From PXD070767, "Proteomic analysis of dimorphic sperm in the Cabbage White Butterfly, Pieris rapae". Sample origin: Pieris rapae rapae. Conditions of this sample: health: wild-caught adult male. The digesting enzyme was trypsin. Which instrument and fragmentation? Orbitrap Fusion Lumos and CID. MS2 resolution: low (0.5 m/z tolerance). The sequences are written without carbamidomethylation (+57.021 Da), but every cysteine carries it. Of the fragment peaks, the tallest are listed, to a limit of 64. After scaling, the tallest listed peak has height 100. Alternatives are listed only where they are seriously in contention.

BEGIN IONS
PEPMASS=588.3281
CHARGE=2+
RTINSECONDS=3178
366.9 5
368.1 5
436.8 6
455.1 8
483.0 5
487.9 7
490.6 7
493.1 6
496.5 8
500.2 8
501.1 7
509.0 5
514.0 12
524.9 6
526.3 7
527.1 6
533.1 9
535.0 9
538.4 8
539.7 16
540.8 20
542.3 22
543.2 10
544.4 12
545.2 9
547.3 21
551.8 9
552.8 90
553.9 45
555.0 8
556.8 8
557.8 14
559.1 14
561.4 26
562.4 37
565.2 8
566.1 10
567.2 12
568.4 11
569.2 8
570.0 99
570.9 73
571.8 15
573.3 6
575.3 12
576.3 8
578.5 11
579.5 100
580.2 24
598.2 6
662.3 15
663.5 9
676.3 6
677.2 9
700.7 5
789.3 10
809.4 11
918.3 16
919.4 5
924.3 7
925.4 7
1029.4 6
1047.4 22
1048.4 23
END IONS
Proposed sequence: KEEIDSLLTK - 0.99
Mods: none | Calculated monoisotopic mass: 1174.6445 Da | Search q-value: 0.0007
Matched peaks: 561.4 (y5), 676.3 (y6), 789.3 (y7), 918.3 (y8), 1047.4 (y9), 500.2 (b4), 598.2 (b5-NH3), 579.5 (precursor-H2O 2+), 919.4 (y8 M+1)